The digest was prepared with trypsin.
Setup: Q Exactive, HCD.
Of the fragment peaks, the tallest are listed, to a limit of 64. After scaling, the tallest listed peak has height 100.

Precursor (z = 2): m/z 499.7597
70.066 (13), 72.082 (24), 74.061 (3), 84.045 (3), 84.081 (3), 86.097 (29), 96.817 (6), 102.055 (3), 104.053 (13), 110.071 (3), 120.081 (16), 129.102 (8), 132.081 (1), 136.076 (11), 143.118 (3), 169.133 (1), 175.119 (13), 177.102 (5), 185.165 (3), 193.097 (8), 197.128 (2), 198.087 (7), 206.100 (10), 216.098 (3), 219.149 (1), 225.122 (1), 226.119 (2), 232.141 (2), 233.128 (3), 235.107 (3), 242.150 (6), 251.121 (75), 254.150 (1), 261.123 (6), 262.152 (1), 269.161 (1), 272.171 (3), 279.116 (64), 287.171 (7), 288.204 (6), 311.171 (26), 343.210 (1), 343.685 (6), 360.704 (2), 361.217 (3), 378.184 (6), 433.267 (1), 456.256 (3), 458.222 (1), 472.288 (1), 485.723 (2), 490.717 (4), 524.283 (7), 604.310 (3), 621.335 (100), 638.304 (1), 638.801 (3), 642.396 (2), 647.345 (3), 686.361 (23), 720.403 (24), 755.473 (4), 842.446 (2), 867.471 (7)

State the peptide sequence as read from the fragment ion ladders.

With a charge of 2+, the precursor at m/z 499.7597 amounts to 997.505 Da as a neutral molecule.

Reading from the C-terminal end, the y series starts at water plus a proton (19.018):
y1 175.119: +156.101 = R
y2 262.152: +87.033 = S
y3 361.217: +99.065 = V
y4 524.283: +163.066 = Y
y5 621.335: +97.052 = P
y6 720.403: +99.068 = V
y7 867.471: +147.068 = F
What is left from the last y ion to MH+: 131.04 = M

b ladder, starting at 1.007 for a proton, read from the N-terminus:
b2 279.116: +278.109 = a gap, perhaps D + Y, or F + M
b3 378.184: +99.068 = V
b5 638.304: +260.120 = a gap, perhaps L/I + M(+15.99), or P + Y
MH+ minus water minus the last b ion: 342.20 = a gap, perhaps R + W

The matching sequence is MFVPYVSR, which has a calculated mass of 997.506 Da.

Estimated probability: 99%
Identified fragments:
mz,ion
70.066,imm(P)
72.082,imm(V)
104.053,imm(M)
120.081,imm(F)
136.076,imm(Y)
169.133,internal VP-CO
175.119,y1
197.128,internal VP
233.128,internal PY-CO
251.121,a2
261.123,internal PY
262.152,y2
279.116,b2
311.171,y5(2+)
343.210,y3-H2O
360.704,y6(2+)
361.217,y3
378.184,b3
524.283,y4
604.310,y5-NH3
621.335,y5
638.304,b5
720.403,y6
867.471,y7